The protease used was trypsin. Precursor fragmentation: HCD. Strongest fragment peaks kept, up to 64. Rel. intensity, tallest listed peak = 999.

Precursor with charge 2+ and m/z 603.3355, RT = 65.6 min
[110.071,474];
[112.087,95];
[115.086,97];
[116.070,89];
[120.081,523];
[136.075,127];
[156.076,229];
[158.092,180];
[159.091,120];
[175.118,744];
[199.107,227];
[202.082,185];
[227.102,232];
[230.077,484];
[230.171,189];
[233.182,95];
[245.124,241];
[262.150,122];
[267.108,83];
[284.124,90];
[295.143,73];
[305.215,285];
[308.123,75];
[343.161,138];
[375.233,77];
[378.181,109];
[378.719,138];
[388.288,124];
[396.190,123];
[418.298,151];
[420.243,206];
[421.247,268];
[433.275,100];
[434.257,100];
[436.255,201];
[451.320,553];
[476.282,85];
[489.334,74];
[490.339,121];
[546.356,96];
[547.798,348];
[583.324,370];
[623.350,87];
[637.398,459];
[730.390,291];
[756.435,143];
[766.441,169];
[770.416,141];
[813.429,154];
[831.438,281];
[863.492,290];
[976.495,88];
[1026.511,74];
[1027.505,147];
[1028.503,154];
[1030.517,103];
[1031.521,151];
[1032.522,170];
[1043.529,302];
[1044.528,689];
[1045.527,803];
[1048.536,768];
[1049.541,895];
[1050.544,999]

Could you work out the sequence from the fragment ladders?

The neutral mass calculated from the precursor m/z 603.3355 and charge 2+ is 1204.656 Da.

Series: y; read from: C-terminus; start: water plus a proton (19.018):
y1 175.118: +156.100 = R
y2 262.150: +87.032 = S
y3 375.233: +113.083 = L/I
y4 476.282: +101.049 = T
y5 623.350: +147.068 = F
y6 770.416: +147.066 = F
The gap from the last y ion to the whole peptide (MH+) is 435.25, which corresponds to M with the terminal +304.21

Reading from the N-terminal end, the b series starts at a proton (1.007):
b1 436.255: +435.248 = M with the terminal +304.21
b2 583.324: +147.069 = F
b3 730.390: +147.066 = F
b4 831.438: +101.048 = T
From the last b ion up to MH+ less water: 356.22 = a gap, left open

[TMTpro]-MFFTISR matches; calculated mass 1204.660 Da. Note that the steps do not separate L from I.

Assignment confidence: 99%
Assignments: {"immonium R-NH3": 112.087, "immonium F": 120.081, "y1-NH3+": 158.092, "y1+": 175.118, "y2-NH3+": 245.124, "y2+": 262.150, "cleaved tag": 305.215, "y3+": 375.233, "internal FFT-H2O": 378.181, "internal FFT": 396.190, "b1+": 436.255, "y4+": 476.282, "b2+": 583.324, "y5+": 623.350, "b3+": 730.390, "y6+": 770.416, "b4-H2O+": 813.429, "b4+": 831.438}